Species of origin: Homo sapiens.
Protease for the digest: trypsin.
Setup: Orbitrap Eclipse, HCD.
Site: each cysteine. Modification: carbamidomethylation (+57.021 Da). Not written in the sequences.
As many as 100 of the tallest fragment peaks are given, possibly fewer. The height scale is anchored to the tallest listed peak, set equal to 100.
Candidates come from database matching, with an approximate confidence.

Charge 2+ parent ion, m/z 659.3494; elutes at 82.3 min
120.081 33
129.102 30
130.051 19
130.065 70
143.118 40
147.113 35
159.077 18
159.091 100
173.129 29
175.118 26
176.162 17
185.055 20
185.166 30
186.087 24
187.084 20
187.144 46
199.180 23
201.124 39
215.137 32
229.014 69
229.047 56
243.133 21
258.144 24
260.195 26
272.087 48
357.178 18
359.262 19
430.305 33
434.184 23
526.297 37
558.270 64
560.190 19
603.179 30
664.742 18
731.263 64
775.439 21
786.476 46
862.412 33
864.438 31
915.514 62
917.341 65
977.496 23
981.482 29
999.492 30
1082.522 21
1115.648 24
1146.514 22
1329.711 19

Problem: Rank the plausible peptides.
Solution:
1. DSSLENEIAVLK, very strong, 99%

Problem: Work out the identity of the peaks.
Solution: 147.113 y1, 260.195 y2, 359.262 y3, 430.305 y4, 786.476 y7, 915.514 y8, 1115.648 y10, 129.102 y1-H2O, 185.055 b2-H2O, 272.087 b3-H2O
Probably mixed in: KPDCDDWESGLNAM[Oxidation]ECALHLEK, charge 4, m/z 659.29; its peaks: 526.297 y4, 731.263 b6, 917.341 b7, 999.492 y8